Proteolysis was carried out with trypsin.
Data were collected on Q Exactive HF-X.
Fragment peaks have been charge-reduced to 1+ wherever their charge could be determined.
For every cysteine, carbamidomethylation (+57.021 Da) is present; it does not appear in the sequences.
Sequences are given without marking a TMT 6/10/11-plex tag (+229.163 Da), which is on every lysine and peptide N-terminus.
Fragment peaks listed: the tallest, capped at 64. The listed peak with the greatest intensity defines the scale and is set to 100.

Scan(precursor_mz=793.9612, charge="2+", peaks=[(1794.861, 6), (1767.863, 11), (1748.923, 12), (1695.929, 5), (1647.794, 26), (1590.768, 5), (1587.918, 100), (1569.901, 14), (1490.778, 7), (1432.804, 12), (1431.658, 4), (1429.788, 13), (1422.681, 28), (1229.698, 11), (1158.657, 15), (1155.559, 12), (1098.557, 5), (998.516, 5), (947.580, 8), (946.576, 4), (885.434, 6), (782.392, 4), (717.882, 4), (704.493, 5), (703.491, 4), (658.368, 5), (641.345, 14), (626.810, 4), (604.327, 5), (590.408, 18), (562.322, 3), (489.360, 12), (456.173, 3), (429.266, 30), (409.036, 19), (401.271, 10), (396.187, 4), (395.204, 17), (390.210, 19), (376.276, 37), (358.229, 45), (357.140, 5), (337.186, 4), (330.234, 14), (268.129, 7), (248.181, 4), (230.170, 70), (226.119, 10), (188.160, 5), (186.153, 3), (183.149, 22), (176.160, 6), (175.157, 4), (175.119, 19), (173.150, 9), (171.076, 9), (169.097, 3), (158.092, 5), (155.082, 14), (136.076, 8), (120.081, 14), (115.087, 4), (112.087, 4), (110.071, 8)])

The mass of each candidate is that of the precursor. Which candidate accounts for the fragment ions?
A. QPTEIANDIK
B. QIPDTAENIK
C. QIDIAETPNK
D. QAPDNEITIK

D, peptide QAPDNEITIK. Matched ions (b and y): 5 for A, 5 for B, 3 for C and 11 for D.

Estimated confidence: 99%
Fragment matches: 230.170 -> tag ion | 330.234 -> a1 | 358.229 -> b1 | 376.276 -> y1 | 401.271 -> a2 | 429.266 -> b2 | 456.173 -> internal-PDNE | 489.360 -> y2 | 590.408 -> y3 | 641.345 -> b4 | 703.491 -> y4 | 946.576 -> y6 | 1098.557 -> b8 | 1158.657 -> y8 | 1229.698 -> y9